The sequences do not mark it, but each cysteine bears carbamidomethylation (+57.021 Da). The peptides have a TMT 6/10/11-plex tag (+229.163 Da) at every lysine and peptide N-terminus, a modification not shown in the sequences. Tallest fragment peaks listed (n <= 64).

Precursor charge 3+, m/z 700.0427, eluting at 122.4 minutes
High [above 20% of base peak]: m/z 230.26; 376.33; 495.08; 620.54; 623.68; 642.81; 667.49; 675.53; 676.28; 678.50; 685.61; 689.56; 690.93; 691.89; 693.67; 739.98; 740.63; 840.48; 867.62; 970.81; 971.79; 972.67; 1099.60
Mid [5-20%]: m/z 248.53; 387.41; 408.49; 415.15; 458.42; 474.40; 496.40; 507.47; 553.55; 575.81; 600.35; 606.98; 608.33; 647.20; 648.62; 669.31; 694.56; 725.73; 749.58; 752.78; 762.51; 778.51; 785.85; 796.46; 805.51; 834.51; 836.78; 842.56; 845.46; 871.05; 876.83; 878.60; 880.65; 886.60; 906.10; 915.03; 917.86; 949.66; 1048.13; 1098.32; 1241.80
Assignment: GQATDIAIQAEEIMK with a sodium ion in place of a proton (+21.982 Da) (unlocalised)
Posterior probability: 90%
Organism: Mus musculus
Measured neutral mass: 2097.106 Da
Labelled peaks:
- 376.33: y1+
- 387.41: a2+
- 415.15: b2+
- 458.42: a3+
- 507.47: y2+
- 606.98: y8++
- 620.54: y3+
- 642.81: y9++
- 675.53: b11++
- 739.98: b12++
- 749.58: y4+
- 796.46: b13++
- 842.56: y13++
- 886.60: b7+
- 1099.60: y7+

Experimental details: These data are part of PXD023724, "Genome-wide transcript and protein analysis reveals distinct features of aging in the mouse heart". Species: Mus musculus. Whole hearts lysed in SDS buffer, reduced/alkylated, methanol/chloroform precipitated, Lys-C/trypsin digested, TMT 10-plex labelled, basic reversed-phase fractionated into 24 fractions, LC-MS/MS on Orbitrap Fusion. The sample: strain: Diversity Outbred; material: heart; mixed in run: 10 mice of ages 6, 12 and 18 months, both sexes. enzyme=trypsin. The spectra come from Orbitrap Fusion, and fragmentation was by CID. Fragment m/z values are accurate only to about 0.5.